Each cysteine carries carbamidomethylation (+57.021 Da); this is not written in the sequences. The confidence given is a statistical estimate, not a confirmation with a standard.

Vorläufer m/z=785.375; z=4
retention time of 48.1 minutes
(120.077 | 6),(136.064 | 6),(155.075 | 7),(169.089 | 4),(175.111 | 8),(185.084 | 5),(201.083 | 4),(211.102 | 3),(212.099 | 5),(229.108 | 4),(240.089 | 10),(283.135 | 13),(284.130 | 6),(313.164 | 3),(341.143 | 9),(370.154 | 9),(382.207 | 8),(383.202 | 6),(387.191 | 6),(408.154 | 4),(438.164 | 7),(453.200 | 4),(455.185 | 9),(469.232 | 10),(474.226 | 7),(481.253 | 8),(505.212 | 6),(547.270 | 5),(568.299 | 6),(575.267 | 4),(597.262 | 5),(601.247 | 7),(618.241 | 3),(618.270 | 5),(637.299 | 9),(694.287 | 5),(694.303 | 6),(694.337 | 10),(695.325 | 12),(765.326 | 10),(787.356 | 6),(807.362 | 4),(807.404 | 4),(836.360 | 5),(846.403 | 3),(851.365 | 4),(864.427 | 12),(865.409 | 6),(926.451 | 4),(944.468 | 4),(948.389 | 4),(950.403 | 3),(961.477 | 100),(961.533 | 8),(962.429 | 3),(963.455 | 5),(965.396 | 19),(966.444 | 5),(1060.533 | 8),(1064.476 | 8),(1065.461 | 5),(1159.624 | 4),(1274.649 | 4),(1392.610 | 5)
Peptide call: NPENYFAEVEQAAFSPANVVPGIGYSPDR
Conf.: uncertain
Runners-up: NPENYFAEVEQAAFAPSNVVPGIGYSPDR [uncertain]
Peaks accounted for, assuming the first:
mz,ion
961.48,y9
965.40,b8
864.43,y8
765.33,b6
341.14,b3
637.30,y5
455.19,b4
1060.53,y10
1064.48,b9
382.21,internal PANV
438.16,b4-NH3
474.23,y4
694.30,y6
836.36,b7
1392.61,b12
212.10,b2
807.40,y7
948.39,b8-NH3
229.11,y4-NH3^2
1159.62,y11
618.24,b5
846.40,y8-H2O

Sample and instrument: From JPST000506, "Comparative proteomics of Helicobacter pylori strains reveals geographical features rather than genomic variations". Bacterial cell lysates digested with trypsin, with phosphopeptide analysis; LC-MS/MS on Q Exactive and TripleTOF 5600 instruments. Recorded for this sample: organism: Helicobacter pylori. Enzymatic digestion was performed using trypsin.